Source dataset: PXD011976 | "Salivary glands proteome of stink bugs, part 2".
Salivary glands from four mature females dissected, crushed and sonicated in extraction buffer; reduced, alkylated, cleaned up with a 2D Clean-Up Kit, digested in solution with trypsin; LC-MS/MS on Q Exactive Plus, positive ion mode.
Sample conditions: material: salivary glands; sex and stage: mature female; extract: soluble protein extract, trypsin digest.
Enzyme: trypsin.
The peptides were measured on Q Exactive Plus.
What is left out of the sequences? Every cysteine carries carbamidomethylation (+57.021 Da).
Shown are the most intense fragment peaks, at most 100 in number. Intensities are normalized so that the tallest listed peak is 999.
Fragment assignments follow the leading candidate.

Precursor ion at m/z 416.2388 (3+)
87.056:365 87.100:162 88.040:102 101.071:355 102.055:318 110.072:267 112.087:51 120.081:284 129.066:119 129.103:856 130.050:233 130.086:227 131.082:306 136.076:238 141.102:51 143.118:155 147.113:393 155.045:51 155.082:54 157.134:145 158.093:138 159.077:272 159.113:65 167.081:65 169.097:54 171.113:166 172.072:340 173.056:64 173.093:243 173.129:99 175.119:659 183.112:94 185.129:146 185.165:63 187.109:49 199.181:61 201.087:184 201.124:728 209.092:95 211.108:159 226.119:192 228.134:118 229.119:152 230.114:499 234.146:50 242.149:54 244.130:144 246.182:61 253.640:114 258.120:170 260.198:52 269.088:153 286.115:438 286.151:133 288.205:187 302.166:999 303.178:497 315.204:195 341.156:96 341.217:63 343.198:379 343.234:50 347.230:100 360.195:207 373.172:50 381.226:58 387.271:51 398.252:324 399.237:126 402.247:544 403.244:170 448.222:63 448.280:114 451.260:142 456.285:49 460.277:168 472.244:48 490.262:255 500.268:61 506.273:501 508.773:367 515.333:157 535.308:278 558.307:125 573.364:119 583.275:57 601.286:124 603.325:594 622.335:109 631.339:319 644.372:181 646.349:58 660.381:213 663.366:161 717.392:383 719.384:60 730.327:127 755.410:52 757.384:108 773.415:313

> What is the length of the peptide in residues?
12 residues long.

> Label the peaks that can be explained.
m/z 147.113: y1 +K
m/z 246.182: y2 +V
m/z 347.230: y3 +T
m/z 448.280: y4 +T
m/z 535.308: y5 +S
m/z 663.366: y6 +Q
m/z 159.077: b2 +SA
m/z 230.114: b3 +A
m/z 343.198: b4 +L
m/z 456.285: b5 +I
m/z 129.103: y1-H2O
m/z 130.086: y1-NH3
m/z 646.349: y6-NH3
m/z 773.415: y7-H2O
m/z 131.082: a2
m/z 315.204: a4
m/z 101.071: imm Q

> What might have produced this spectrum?
SAALIQQSTTVK
Match confidence: 99%

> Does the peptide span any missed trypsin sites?
None.

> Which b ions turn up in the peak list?
b2, b3, b4 and b5.

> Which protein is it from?
Large ribosomal subunit protein uL6 (NEZAVI_LOCUS15330, A0A9P0MZ24), residues 361 to 372.

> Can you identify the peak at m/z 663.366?
Peak m/z 663.366 -> y6: the last 6 residues (QSTTVK), charge 1+.